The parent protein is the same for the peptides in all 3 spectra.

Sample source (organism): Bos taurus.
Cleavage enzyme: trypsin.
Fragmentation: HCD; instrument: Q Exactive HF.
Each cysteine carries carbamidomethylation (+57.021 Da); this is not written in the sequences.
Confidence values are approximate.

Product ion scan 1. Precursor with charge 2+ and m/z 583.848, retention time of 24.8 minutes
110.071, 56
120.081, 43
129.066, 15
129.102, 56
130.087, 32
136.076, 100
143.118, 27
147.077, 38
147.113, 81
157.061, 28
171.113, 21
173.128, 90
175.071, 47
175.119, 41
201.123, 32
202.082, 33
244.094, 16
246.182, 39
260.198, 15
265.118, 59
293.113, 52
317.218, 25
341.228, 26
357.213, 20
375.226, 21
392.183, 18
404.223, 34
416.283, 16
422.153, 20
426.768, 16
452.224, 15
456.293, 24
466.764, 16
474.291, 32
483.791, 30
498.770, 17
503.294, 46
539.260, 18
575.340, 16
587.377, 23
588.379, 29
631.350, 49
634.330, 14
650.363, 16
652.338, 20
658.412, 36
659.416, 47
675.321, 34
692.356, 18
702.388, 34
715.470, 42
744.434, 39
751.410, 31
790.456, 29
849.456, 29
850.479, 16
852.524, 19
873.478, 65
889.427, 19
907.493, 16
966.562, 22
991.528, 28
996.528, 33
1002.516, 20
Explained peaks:
110.071 → immonium H
129.102 → y1-H2O
130.087 → y1-NH3
147.113 → y1
173.128 → a2
201.123 → b2
260.198 → y2
317.218 → y3
416.283 → y4
426.768 → y8++
452.224 → b4
483.791 → y9++
539.260 → b5
575.340 → precursor-NH3++
634.330 → b6-H2O
652.338 → b6
715.470 → y7
751.410 → b7
850.479 → b8
852.524 → y8
907.493 → b9
966.562 → y9
Likeliest peptide: SINHSLVVGLK
How sure: 99%
Other contenders: none in contention

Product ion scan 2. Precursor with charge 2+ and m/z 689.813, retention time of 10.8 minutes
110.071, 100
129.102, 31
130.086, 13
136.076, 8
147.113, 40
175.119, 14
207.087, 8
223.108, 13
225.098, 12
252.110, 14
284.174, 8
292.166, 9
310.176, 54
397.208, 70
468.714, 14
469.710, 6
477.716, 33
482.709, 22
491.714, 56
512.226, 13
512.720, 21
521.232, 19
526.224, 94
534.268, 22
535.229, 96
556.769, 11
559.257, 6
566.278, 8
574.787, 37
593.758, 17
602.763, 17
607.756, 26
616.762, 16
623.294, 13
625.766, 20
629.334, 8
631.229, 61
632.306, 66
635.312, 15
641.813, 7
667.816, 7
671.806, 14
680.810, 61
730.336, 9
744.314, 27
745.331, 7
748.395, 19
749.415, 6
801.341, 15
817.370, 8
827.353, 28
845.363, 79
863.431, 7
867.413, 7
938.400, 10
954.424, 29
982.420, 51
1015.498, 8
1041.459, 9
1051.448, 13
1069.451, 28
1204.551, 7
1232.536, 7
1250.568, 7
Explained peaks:
110.071 → immonium H
129.102 → y1-H2O
130.086 → y1-NH3
136.076 → immonium Y
147.113 → y1
207.087 → internal HS-H2O
225.098 → internal HS
292.166 → y2-H2O
310.176 → y2
397.208 → y3
482.709 → b8-H2O++
491.714 → b8++
526.224 → b9-H2O++
534.268 → y4
535.229 → b9++
566.278 → y9-NH3++
574.787 → y9++
607.756 → b10-H2O++
616.762 → b10++
623.294 → y10-H2O++
631.229 → b5
632.306 → y10++
635.312 → y5
680.810 → precursor-H2O++
744.314 → b6
748.395 → y6
817.370 → a7
827.353 → b7-H2O
845.363 → b7
863.431 → y7
954.424 → a8
982.420 → b8
1041.459 → a9
1051.448 → b9-H2O
1069.451 → b9
Likeliest peptide: DDREDITHSYK
How sure: 99%
Other contenders: none in contention

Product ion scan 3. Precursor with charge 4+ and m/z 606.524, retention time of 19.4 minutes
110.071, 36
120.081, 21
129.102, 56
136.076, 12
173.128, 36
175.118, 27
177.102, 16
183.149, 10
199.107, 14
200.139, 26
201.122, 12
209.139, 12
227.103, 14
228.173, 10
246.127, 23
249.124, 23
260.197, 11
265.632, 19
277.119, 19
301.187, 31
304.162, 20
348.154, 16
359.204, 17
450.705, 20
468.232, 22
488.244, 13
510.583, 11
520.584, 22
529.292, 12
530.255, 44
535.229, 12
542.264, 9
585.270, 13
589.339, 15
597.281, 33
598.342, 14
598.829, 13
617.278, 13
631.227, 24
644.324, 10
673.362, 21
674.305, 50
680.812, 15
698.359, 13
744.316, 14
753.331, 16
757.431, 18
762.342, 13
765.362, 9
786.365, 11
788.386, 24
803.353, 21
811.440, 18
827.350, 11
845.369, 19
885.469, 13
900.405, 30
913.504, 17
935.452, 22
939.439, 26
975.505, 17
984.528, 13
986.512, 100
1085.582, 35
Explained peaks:
110.071 → immonium H
136.076 → immonium Y
175.118 → y1
265.632 → y4++
304.162 → y2
450.705 → y8++
530.255 → y4
535.229 → b9++
542.264 → internal SYKY
631.227 → b5
674.305 → y6
680.812 → b11++
744.316 → b6
753.331 → b12-H2O++
762.342 → b12++
803.353 → y7
827.350 → b7-H2O
845.369 → b7
900.405 → y8
Likeliest peptide: DDREDITHSYKYPEGSPEER
How sure: 99%
Other contenders: none in contention
Likely interfering peptide: KVTQLDLDGPK (2+), giving y3 301.187, y6 644.324, y8 885.469, b8 913.504, y9 986.512, y10 1085.582

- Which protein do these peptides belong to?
  Protein-glutamine gamma-glutamyltransferase 2 (TGM2, P51176).

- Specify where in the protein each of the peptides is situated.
  SINHSLVVGLK (415-425), DDREDITHSYK (434-444), DDREDITHSYKYPEGSPEER (434-453).

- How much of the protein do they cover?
  5% of the protein: 31 of 687 residues.